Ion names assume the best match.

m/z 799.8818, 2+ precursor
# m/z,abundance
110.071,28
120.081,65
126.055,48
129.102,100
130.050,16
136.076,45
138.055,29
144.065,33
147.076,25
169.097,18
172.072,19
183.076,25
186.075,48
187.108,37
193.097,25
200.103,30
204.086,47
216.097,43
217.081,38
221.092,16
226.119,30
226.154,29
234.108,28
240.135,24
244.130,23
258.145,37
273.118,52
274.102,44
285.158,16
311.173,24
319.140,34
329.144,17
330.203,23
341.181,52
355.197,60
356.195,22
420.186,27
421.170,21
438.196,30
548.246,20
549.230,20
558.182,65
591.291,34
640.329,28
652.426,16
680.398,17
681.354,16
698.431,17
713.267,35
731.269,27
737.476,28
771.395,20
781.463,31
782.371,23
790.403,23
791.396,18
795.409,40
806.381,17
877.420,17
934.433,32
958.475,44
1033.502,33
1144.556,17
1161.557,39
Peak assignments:
y2: 234.108
y4: 438.196
b2: 221.092
b6: 591.291
b8: 806.381
b9: 877.420
b10: 934.433
b11: 1033.502
b13: 1161.557
y2-H2O: 216.097
y2-NH3: 217.081
y3-H2O: 273.118
y3-NH3: 274.102
y4-H2O: 420.186
y4-NH3: 421.170
y6-H2O: 548.246
y6-NH3: 549.230
b13-NH3: 1144.556
a2: 193.097
int. FGN: 319.140
immonium F: 120.081
immonium Y: 136.076
Proposed peptide: GYNKGASQAGVGAFGNT [confident]
Modifications: none
Chemical formula: C68H103N21O24
Calculated mass: 1597.7485 Da
Explained intensity: 35%
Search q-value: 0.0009
Protein match: Calponin (LOC103513027, A0A1S3D7F8)
Order not shown by the fragments: G1-Y2, N3-A6, S7-Q8, G12-A13, F14-G15, N16-T17

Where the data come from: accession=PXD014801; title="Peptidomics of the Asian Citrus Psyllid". This one is from Diaphorina citri. Peptides analyzed as is, no protease digest. What were the spectra measured on? Orbitrap Fusion Lumos.